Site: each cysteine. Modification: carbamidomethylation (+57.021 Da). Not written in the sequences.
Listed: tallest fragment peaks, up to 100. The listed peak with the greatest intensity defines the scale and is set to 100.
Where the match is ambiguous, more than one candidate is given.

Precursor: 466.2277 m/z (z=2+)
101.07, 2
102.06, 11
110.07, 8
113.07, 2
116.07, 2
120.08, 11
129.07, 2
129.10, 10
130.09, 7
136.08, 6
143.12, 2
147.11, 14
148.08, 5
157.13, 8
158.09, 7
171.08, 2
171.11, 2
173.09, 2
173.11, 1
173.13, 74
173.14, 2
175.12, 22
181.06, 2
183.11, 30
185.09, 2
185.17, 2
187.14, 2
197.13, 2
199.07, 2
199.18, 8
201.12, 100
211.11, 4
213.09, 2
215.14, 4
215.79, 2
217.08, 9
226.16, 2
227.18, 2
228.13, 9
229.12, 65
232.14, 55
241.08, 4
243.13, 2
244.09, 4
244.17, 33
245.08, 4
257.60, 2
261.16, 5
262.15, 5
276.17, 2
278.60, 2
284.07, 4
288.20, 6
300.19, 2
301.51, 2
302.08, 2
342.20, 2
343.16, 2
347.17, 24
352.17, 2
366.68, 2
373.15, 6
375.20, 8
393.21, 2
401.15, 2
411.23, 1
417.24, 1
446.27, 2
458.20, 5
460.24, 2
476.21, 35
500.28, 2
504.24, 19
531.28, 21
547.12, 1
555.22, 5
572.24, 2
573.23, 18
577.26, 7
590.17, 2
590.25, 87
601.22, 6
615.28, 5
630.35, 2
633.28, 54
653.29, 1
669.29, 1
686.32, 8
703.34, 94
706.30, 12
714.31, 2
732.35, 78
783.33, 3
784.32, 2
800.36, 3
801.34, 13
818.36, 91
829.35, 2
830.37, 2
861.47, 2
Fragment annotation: 102.06 is immonium E | 158.09 is y1-NH3 | 175.12 is y1 | 201.12 is a2 | 211.11 is b2-H2O | 217.08 is int ED-CO | 228.13 is int LN | 229.12 is b2 | 232.14 is y2 | 244.09 is int NE | 245.08 is int ED | 342.20 is b3 | 343.16 is y6-H2O^2+ | 347.17 is y3 | 352.17 is y6^2+ | 458.20 is y4-H2O | 476.21 is y4 | 572.24 is y5-H2O | 573.23 is y5-NH3 | 590.25 is y5 | 686.32 is y6-NH3 | 703.34 is y6 | 800.36 is y7-H2O | 801.34 is y7-NH3 | 818.36 is y7
Candidates, best first:
1. LDLNEDGR (99%)
PTMs: none; Calculated monoisotopic mass: 930.4407 Da; Mass error: +0.2 ppm; Intensity explained: 55%; Protein match: Solute carrier family 25 member 24 (SLC25A24, A0A8V0Y723); Observed mass: 930.441 Da; Order taken from the database: none

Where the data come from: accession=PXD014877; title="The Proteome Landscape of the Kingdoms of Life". Recorded for this sample: organism: Gallus gallus; fraction: high-pH fraction 7. Peptides were generated by digestion with trypsin. Spectra were acquired by HCD fragmentation; the instrument was Q Exactive.